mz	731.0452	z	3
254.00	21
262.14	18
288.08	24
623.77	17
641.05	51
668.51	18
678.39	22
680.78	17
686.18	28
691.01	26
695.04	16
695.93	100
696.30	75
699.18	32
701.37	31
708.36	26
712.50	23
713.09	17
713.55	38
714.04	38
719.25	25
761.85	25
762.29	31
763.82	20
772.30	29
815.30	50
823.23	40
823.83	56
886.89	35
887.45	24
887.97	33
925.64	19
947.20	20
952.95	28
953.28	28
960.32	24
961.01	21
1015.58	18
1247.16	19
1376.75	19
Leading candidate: GTLFKTQTGELSIHC(+57.02)TELR (confidence 99%)
PTMs: carbamidomethylation on C15; Calculated monoisotopic mass: 2190.1103 Da; Mass error: +1.6 ppm; Cleavages seen: 9 of 18; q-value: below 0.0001; Taxon: Escherichia coli; Order not shown by the fragments: G1-L3, T8-L11, S12-I13, C15-E17, L18-R19
What each peak is: y2 (288.08); b12-NH3 2+ or b12-H2O 2+ (623.77); y16 3+ (641.05); y5 (678.39); y12 2+ (708.36); y13-NH3 2+ or y13-H2O 2+ (763.82); y13 2+ (772.30); y6 (815.30); y14 2+ (823.23); y15 2+ (886.89); b17 2+ (952.95); y16 2+ (960.32); y8 (1015.58); b13 (1376.75)

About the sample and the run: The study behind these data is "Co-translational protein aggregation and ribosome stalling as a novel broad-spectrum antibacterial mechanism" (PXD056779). Sample species: Escherichia coli. The sample: material: cells. Digestion: trypsin. The instrument used was LTQ Orbitrap Elite. Fragment masses are of low resolution, good to about 0.5 m/z.